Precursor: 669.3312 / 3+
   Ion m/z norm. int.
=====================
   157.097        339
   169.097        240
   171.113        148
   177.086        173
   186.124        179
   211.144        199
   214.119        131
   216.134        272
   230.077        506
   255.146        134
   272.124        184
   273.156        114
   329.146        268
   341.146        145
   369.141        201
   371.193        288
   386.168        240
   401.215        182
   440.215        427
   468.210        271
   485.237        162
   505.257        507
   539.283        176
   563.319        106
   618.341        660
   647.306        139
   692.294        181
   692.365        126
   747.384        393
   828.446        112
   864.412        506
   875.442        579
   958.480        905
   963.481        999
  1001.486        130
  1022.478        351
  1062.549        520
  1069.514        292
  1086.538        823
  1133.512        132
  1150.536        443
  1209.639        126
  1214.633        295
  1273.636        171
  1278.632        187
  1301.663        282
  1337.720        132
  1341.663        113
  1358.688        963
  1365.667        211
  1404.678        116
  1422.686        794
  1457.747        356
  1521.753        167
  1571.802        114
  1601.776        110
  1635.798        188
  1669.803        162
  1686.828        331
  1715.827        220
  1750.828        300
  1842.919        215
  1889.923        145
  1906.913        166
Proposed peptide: VGVDNVGSKQM[+15.9949]QEIRQAM (very high)
Modifications: oxidation on M11 | Molecular formula: C81H140N26O29S2 | Monoisotopic mass: 2004.9721 Da | Mass error: -0.2 ppm | Share of listed intensity explained: 62% | Backbone bonds with an ion: 14 of 17 | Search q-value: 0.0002 | Protein: Large ribosomal subunit protein uL10 (rplp-0, Q93572) | Location: 30-47 | Protein's organism: Caenorhabditis elegans | Cleavage: one end was not made by the enzyme | Stretches of unproven order: R15-M18
Peaks accounted for:
b2: 157.097
internal-GSK-H2O: 255.146
internal-GVD: 272.124
internal-GSK: 273.156
internal-VDN: 329.146
b4: 371.193
internal-GVDN: 386.168
internal-GSKQ: 401.215
b5-NH3: 468.210
b5: 485.237
y4: 505.257
y5: 618.341
y6: 747.384
y7: 875.442
y8-CH4SO: 958.480
y8: 1022.478
y9-CH4SO: 1086.538
y9-NH3: 1133.512
y9: 1150.536
y10-CH4SO: 1214.633
y10: 1278.632
y11-CH4SO: 1301.663
y12-CH4SO: 1358.688
y11: 1365.667
y12-H2O: 1404.678
y12: 1422.686
y13-CH4SO: 1457.747
y13: 1521.753
y14-CH4SO: 1571.802
y14: 1635.798
y15-CH4SO: 1686.828
y15: 1750.828
y17-CH4SO: 1842.919
y17: 1906.913

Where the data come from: In terms of species, the sample is from Caenorhabditis elegans. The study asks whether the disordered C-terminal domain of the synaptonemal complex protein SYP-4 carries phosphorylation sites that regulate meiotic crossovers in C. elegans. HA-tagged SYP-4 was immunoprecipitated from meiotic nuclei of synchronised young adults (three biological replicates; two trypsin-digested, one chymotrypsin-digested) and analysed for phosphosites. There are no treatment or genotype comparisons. Meiotic nuclei isolated from young adults; anti-HA immunoprecipitation of SYP-4::HA, SDS-PAGE, in-gel trypsin or chymotrypsin digestion; nanoLC C18 (HSS T3) coupled to Orbitrap Fusion Lumos, positive mode, data-dependent MS/MS; Mascot search with phospho (STY). Sample conditions: strain: syp-4::ha(ie29); gfp::cosa-1(meIs8); genotype: HA-tagged SYP-4, GFP-tagged COSA-1; material: meiotic nuclei from germline; time: young adult (48 hours after L1); medium: peptone-enriched nematode growth medium with E. coli OP50; treatment: bait: anti-HA antibody (SYP-4::HA); extract: anti-HA immunoprecipitation, in-gel digestion. enzyme=chymotrypsin.